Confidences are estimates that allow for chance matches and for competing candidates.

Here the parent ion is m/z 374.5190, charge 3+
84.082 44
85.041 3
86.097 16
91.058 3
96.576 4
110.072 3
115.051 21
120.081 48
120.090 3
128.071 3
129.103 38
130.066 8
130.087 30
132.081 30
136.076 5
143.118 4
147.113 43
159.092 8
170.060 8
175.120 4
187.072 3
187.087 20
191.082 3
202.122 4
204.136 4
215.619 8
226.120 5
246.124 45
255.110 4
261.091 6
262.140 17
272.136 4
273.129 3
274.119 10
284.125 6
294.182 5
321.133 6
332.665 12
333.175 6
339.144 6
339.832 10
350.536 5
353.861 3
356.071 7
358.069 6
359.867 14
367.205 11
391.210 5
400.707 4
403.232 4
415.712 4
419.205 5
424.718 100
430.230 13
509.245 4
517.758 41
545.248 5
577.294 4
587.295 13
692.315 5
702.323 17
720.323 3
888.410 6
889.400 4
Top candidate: SWDRFPADK
Assignment confidence: 0.99
Mods: none
Monoisotopic mass: 1120.5302 Da
Share of listed intensity explained: 64%
Cleavages seen: 8 of 8
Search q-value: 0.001
Protein match: Acyl carrier protein (ndab-2, Q20122)
Matched peaks:
84.082 44 imm(K-NH3)
85.041 3 ?
86.097 16 ?
91.058 3 ?
96.576 4 ?
110.072 3 ?
115.051 21 ?
120.081 48 imm(F)
120.090 3 ?
128.071 3 ?
129.103 38 y1-H2O
130.066 8 ?
130.087 30 y1-NH3
132.081 30 ?
136.076 5 ?
143.118 4 ?
147.113 43 y1
159.092 8 imm(W)
170.060 8 ?
175.120 4 ?
187.072 3 int(AD)
187.087 20 ?
191.082 3 ?
202.122 4 ?
204.136 4 ?
215.619 8 y4 2+
226.120 5 ?
246.124 45 a2
255.110 4 ?
261.091 6 ?
262.140 17 y2
272.136 4 int(DR)
273.129 3 b4 2+
274.119 10 b2
284.125 6 int(PAD)
294.182 5 ?
321.133 6 ?
332.665 12 ?
333.175 6 y3
339.144 6 ?
339.832 10 ?
350.536 5 ?
353.861 3 ?
356.071 7 ?
358.069 6 ?
359.867 14 ?
367.205 11 y6 2+
391.210 5 ?
400.707 4 ?
403.232 4 ?
415.712 4 y7-H2O 2+
419.205 5 int(DRF)
424.718 100 y7 2+
430.230 13 y4
509.245 4 y8-NH3 2+
517.758 41 y8 2+
545.248 5 b4
577.294 4 y5
587.295 13 ?
692.315 5 b5
702.323 17 ?
720.323 3 ?
888.410 6 ?
889.400 4 ?

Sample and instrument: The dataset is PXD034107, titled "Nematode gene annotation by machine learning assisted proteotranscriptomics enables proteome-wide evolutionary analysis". The sample originates from Caenorhabditis elegans. Digestion protease: trypsin. These are HCD spectra acquired on Q Exactive.